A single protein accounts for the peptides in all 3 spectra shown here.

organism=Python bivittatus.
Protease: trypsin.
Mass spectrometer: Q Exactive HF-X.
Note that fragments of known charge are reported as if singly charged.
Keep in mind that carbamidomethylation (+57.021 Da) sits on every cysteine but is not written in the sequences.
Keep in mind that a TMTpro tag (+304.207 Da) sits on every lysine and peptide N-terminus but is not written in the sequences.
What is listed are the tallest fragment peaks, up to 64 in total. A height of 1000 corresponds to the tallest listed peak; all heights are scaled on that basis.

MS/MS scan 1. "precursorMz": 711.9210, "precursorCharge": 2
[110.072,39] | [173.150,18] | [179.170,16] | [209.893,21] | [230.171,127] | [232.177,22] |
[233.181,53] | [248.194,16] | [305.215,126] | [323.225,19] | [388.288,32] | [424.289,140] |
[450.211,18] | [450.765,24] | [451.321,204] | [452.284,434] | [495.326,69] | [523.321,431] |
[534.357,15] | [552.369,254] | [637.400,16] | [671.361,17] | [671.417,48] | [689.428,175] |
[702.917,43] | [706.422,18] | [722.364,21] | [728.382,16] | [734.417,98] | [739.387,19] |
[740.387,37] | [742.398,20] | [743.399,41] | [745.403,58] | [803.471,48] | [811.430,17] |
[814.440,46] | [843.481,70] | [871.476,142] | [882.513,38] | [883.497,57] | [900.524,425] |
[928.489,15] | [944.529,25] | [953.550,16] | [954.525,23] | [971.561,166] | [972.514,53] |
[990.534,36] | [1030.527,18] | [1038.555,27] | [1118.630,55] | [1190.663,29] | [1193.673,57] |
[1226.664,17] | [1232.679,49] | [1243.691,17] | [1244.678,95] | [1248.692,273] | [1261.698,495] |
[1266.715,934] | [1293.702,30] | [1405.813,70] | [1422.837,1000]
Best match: FAPNHTK [near certain]
Labelled peaks:
[110.072,39] <Imm-H> | [173.150,18] <?> | [179.170,16] <?> | [209.893,21] <?> | [230.171,127] <?> | [232.177,22] <?> |
[233.181,53] <?> | [248.194,16] <?> | [305.215,126] <whole tag> | [323.225,19] <?> | [388.288,32] <?> | [424.289,140] <a1> |
[450.211,18] <PNHT internal> | [450.765,24] <y5^2+> | [451.321,204] <y1> | [452.284,434] <b1> | [495.326,69] <a2> | [523.321,431] <b2> |
[534.357,15] <y2-H2O> | [552.369,254] <y2> | [637.400,16] <?> | [671.361,17] <?> | [671.417,48] <y3-H2O> | [689.428,175] <y3> |
[702.917,43] <p-H2O^2+> | [706.422,18] <a4> | [722.364,21] <?> | [728.382,16] <?> | [734.417,98] <b4> | [739.387,19] <?> |
[740.387,37] <?> | [742.398,20] <?> | [743.399,41] <?> | [745.403,58] <?> | [803.471,48] <y4> | [811.430,17] <?> |
[814.440,46] <?> | [843.481,70] <a5> | [871.476,142] <b5> | [882.513,38] <y5-H2O> | [883.497,57] <y5-NH3> | [900.524,425] <y5> |
[928.489,15] <?> | [944.529,25] <?> | [953.550,16] <y6-H2O> | [954.525,23] <?> | [971.561,166] <y6> | [972.514,53] <?> |
[990.534,36] <?> | [1030.527,18] <?> | [1038.555,27] <?> | [1118.630,55] <?> | [1190.663,29] <?> | [1193.673,57] <?> |
[1226.664,17] <?> | [1232.679,49] <?> | [1243.691,17] <?> | [1244.678,95] <?> | [1248.692,273] <?> | [1261.698,495] <?> |
[1266.715,934] <?> | [1293.702,30] <?> | [1405.813,70] <?> | [1422.837,1000] <p>

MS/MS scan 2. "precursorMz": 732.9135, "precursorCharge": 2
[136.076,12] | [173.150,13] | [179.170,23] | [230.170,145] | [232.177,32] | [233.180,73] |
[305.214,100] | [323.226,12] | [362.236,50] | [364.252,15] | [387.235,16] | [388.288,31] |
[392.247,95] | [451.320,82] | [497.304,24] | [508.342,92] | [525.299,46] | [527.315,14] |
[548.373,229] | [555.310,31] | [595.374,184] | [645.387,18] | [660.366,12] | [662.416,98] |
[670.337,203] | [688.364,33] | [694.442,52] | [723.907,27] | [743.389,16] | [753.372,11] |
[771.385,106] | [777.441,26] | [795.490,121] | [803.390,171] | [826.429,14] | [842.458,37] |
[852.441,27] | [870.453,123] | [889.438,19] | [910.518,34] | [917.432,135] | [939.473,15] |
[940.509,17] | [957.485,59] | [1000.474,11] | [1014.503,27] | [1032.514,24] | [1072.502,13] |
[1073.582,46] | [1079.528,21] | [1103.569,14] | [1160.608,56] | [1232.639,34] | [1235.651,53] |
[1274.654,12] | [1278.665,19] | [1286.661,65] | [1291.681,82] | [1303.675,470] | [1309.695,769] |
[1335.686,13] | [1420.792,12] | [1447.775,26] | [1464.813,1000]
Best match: SYDTVSGK [near certain]
Labelled peaks:
[136.076,12] <Imm-Y> | [173.150,13] <?> | [179.170,23] <?> | [230.170,145] <?> | [232.177,32] <?> | [233.180,73] <?> |
[305.214,100] <whole tag> | [323.226,12] <?> | [362.236,50] <?> | [364.252,15] <a1> | [387.235,16] <?> | [388.288,31] <?> |
[392.247,95] <b1> | [451.320,82] <y1> | [497.304,24] <?> | [508.342,92] <y2> | [525.299,46] <?> | [527.315,14] <a2> |
[548.373,229] <?> | [555.310,31] <b2> | [595.374,184] <y3> | [645.387,18] <?> | [660.366,12] <?> | [662.416,98] <?> |
[670.337,203] <b3> | [688.364,33] <?> | [694.442,52] <y4> | [723.907,27] <p-H2O^2+> | [743.389,16] <a4> | [753.372,11] <b4-H2O> |
[771.385,106] <b4> | [777.441,26] <?> | [795.490,121] <y5> | [803.390,171] <?> | [826.429,14] <?> | [842.458,37] <a5> |
[852.441,27] <b5-H2O> | [870.453,123] <b5> | [889.438,19] <?> | [910.518,34] <y6> | [917.432,135] <?> | [939.473,15] <b6-H2O> |
[940.509,17] <?> | [957.485,59] <b6> | [1000.474,11] <?> | [1014.503,27] <b7> | [1032.514,24] <?> | [1072.502,13] <?> |
[1073.582,46] <y7> | [1079.528,21] <?> | [1103.569,14] <?> | [1160.608,56] <?> | [1232.639,34] <?> | [1235.651,53] <?> |
[1274.654,12] <?> | [1278.665,19] <?> | [1286.661,65] <?> | [1291.681,82] <?> | [1303.675,470] <?> | [1309.695,769] <?> |
[1335.686,13] <?> | [1420.792,12] <?> | [1447.775,26] <?> | [1464.813,1000] <p>

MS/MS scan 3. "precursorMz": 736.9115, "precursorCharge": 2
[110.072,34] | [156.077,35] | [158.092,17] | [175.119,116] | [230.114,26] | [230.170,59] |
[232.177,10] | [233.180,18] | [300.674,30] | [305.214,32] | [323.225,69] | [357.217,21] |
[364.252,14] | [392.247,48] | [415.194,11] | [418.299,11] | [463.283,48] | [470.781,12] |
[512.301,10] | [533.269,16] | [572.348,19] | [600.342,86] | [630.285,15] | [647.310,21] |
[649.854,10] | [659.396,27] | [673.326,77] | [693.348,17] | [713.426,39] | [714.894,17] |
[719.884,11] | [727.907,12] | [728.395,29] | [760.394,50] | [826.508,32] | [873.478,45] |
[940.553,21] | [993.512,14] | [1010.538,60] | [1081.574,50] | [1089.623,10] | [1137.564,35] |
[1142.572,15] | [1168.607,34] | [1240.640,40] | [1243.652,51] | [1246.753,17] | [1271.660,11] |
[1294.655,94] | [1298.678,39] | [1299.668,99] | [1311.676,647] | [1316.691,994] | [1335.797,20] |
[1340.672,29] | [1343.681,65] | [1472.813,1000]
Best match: SAHILNTQER [near certain]
Labelled peaks:
[110.072,34] <Imm-H> | [156.077,35] <?> | [158.092,17] <y1-NH3> | [175.119,116] <y1> | [230.114,26] <?> | [230.170,59] <?> |
[232.177,10] <?> | [233.180,18] <?> | [300.674,30] <?> | [305.214,32] <whole tag> | [323.225,69] <?> | [357.217,21] <?> |
[364.252,14] <a1> | [392.247,48] <b1> | [415.194,11] <y3-NH3> | [418.299,11] <?> | [463.283,48] <b2> | [470.781,12] <b6^2+> |
[512.301,10] <b7-H2O^2+> | [533.269,16] <y4> | [572.348,19] <a3> | [600.342,86] <b3> | [630.285,15] <y5-NH3> | [647.310,21] <y5> |
[649.854,10] <b9^2+> | [659.396,27] <?> | [673.326,77] <?> | [693.348,17] <?> | [713.426,39] <b4> | [714.894,17] <?> |
[719.884,11] <?> | [727.907,12] <p-H2O^2+> | [728.395,29] <p-NH3^2+> | [760.394,50] <y6> | [826.508,32] <b5> | [873.478,45] <y7> |
[940.553,21] <b6> | [993.512,14] <y8-NH3> | [1010.538,60] <y8> | [1081.574,50] <y9> | [1089.623,10] <?> | [1137.564,35] <?> |
[1142.572,15] <?> | [1168.607,34] <?> | [1240.640,40] <?> | [1243.652,51] <?> | [1246.753,17] <?> | [1271.660,11] <?> |
[1294.655,94] <?> | [1298.678,39] <?> | [1299.668,99] <?> | [1311.676,647] <?> | [1316.691,994] <?> | [1335.797,20] <?> |
[1340.672,29] <?> | [1343.681,65] <?> | [1472.813,1000] <p>

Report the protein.
Band 4.1-like protein 3 isoform X1 (EPB41L3, A0A9F5MRV5).

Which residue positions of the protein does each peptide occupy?
FAPNHTK (256-262), SYDTVSGK (740-747), SAHILNTQER (1056-1065).

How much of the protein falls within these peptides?
25/1210 residues (2%).